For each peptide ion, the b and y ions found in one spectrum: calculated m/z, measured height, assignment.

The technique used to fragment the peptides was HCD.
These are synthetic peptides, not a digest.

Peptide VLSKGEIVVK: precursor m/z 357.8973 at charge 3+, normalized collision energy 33
#1 [147.113,100] y1
#2 [173.128,13] y3(2+)
#3 [213.160,11] b2
#4 [243.158,1] b5(2+)
#5 [246.181,45] y2
#6 [345.250,18] y3
#7 [386.750,17] y7(2+)
#8 [430.266,17] y8(2+)
#9 [458.334,10] y4
#10 [486.808,5] y9(2+)
#11 [587.376,5] y5
#12 [614.351,25] b6
#13 [644.398,84] y6
#14 [727.435,8] b7
#15 [772.493,14] y7
#16 [859.525,15] y8

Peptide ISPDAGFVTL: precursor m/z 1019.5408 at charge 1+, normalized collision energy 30
#1 [201.123,19] b2
#2 [233.150,19] y2
#3 [484.240,9] b5
#4 [541.262,20] b6
#5 [688.330,100] b7
#6 [787.398,33] b8
#7 [819.425,73] y8
#8 [888.446,10] b9

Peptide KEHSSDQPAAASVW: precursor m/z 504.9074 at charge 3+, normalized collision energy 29
#1 [205.097,100] y1
#2 [258.145,2] b2
#3 [304.166,7] y2
#4 [395.204,2] b3
#5 [406.680,6] b7(2+)
#6 [455.207,13] b8(2+)
#7 [490.725,49] b9(2+)
#8 [526.244,61] b10(2+)
#9 [561.762,42] b11(2+)
#10 [605.278,26] b12(2+)
#11 [654.813,6] b13(2+)
#12 [684.295,4] b6
#13 [812.353,16] b7
#14 [980.443,7] b9
#15 [1051.480,3] b10
#16 [1122.517,2] b11
#17 [1209.549,2] b12

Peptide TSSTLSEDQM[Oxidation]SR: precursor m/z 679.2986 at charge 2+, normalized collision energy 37
#1 [175.119,13] y1
#2 [189.087,63] b2
#3 [262.151,12] y2
#4 [276.119,7] b3
#5 [377.167,5] b4
#6 [409.186,8] y3
#7 [537.245,30] y4
#8 [652.272,28] y5
#9 [781.315,28] y6
#10 [868.346,100] y7
#11 [981.431,27] y8
#12 [1082.478,10] y9
#13 [1169.510,8] y10

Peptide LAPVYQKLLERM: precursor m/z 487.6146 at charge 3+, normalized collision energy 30
#1 [150.058,1] y1
#2 [185.128,22] b2
#3 [306.159,6] y2
#4 [331.189,3] y5(2+)
#5 [395.236,3] y6(2+)
#6 [435.202,13] y3
#7 [459.265,5] y7(2+)
#8 [540.797,56] y8(2+)
#9 [548.286,32] y4
#10 [590.331,39] y9(2+)
#11 [638.858,100] y10(2+)
#12 [661.370,28] y5
#13 [674.376,14] y11(2+)
#14 [789.465,18] y6
#15 [917.524,10] y7
#16 [1080.587,15] y8
#17 [1179.655,1] y9

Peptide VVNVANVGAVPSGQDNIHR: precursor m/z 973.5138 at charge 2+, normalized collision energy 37
#1 [175.119,22] y1
#2 [199.144,23] b2
#3 [312.178,11] y2
#4 [313.187,80] b3
#5 [412.255,16] b4
#6 [425.262,4] y3
#7 [483.293,8] b5
#8 [539.305,46] y4
#9 [597.336,10] b6
#10 [654.332,6] y5
#11 [696.404,7] b7
#12 [824.462,2] b9
#13 [839.412,6] y7
#14 [923.531,2] b10
#15 [926.444,6] y8
#16 [1023.497,100] y9
#17 [1122.565,17] y10
#18 [1193.602,10] y11
#19 [1250.624,64] y12
#20 [1349.692,13] y13
#21 [1463.735,14] y14
#22 [1534.772,15] y15

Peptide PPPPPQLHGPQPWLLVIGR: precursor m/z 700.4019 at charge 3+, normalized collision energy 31
#1 [175.119,17] y1
#2 [195.113,32] b2
#3 [345.224,4] y3
#4 [444.293,16] y4
#5 [461.251,12] b9(2+)
#6 [477.300,15] y8(2+)
#7 [557.377,24] y5
#8 [573.806,15] b11(2+)
#9 [670.461,18] y6
#10 [686.896,8] y12(2+)
#11 [855.994,40] y15(2+)
#12 [864.473,6] b8
#13 [904.520,84] y16(2+)
#14 [953.047,100] y17(2+)
#15 [1001.573,24] y18(2+)
#16 [1178.704,14] y10
#17 [1235.726,26] y11
#18 [1372.785,6] y12
#19 [1710.980,5] y15

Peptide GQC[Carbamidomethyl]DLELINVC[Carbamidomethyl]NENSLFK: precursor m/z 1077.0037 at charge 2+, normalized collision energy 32
#1 [147.113,9] y1
#2 [186.087,40] b2
#3 [294.181,30] y2
#4 [346.118,9] b3
#5 [407.265,6] y3
#6 [461.145,19] b4
#7 [494.297,19] y4
#8 [574.229,24] b5
#9 [608.340,21] y5
#10 [703.272,24] b6
#11 [737.383,8] y6
#12 [816.356,22] b7
#13 [851.426,19] y7
#14 [1011.456,70] y8
#15 [1110.525,33] y9
#16 [1224.568,100] y10
#17 [1337.652,36] y11
#18 [1450.736,25] y12

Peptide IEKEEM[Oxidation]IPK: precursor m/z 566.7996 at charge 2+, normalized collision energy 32
#1 [147.113,17] y1
#2 [243.134,35] b2
#3 [244.166,100] y2
#4 [357.250,7] y3
#5 [371.229,4] b3
#6 [388.678,2] b6(2+)
#7 [445.736,78] y7(2+)
#8 [493.747,2] b8(2+)
#9 [500.271,7] b4
#10 [504.285,9] y4
#11 [510.258,32] y8(2+)
#12 [629.314,5] b5
#13 [633.328,18] y5
#14 [762.370,44] y6
#15 [776.349,11] b6
#16 [889.434,11] b7
#17 [890.465,54] y7
#18 [1019.508,16] y8

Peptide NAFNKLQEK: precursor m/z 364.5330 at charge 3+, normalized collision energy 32
#1 [147.113,100] y1
#2 [186.087,11] b2
#3 [259.153,5] y4(2+)
#4 [276.155,34] y2
#5 [323.200,21] y5(2+)
#6 [333.156,3] b3
#7 [380.222,48] y6(2+)
#8 [404.214,28] y3
#9 [453.756,16] y7(2+)
#10 [517.298,67] y4
#11 [645.393,28] y5
#12 [759.436,22] y6